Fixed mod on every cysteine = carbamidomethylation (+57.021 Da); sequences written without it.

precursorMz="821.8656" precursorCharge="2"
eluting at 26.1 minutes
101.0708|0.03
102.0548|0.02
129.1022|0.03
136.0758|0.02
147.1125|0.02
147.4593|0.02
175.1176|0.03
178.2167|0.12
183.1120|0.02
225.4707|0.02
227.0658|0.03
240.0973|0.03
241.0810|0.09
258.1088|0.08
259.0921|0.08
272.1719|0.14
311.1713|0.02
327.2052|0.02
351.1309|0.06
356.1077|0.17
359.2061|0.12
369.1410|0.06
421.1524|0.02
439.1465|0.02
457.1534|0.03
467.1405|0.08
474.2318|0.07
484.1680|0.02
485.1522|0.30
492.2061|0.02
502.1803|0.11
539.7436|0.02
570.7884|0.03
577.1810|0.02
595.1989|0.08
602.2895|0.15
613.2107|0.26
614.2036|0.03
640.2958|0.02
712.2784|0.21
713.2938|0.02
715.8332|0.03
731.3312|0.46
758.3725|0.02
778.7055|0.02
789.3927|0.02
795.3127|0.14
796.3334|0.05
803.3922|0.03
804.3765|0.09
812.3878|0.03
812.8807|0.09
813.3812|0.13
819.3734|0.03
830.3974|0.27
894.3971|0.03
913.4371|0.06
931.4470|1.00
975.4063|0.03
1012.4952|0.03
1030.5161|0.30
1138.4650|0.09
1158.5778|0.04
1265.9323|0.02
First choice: (pyro)-QDEEQVTVEQDSPR
Confidence: near certain
Mods: cyclisation to pyroglutamate on the N-terminus | Calculated mass: 1641.7118 Da | Precursor mass error: +2.9 ppm | Explained intensity: 79% | Bond coverage: 12 of 13 | Observed mass: 1641.717 Da | Order not shown by the fragments: Q1-D2
Marked peaks: y1 175.12, y2 272.17, y3 359.21, y4 474.23, y5 602.29, y6 731.33, y7 830.40, y8 931.45, y9 1030.52, y10 1158.58, b2 227.07, b3 356.11, b4 485.15, b5 613.21, b6 712.28, y7-H2O 812.39, y8-H2O 913.44, y9-H2O 1012.50, y10-H2O++ 570.79, b4-H2O 467.14, b5-H2O 595.20, b7-H2O 795.31, a4 457.15, internal EQ-H2O 240.10, internal EE-H2O 241.08, internal EQ 258.11, internal EE 259.09, internal DEEQ 502.18, imm. Q 101.07, imm. E 102.05, b5 iso1 614.20, b6 iso1 713.29

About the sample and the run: Synthetic tryptic peptide pools, 1 h LC gradient, Orbitrap Fusion Lumos, DDA with HCD, ion trap CID, ETD fragmentation methods. Conditions of this sample: run type: standard; material: synthetic tryptic peptide pool. MS2 fragmentation method: HCD. The sample consists of synthetic peptides.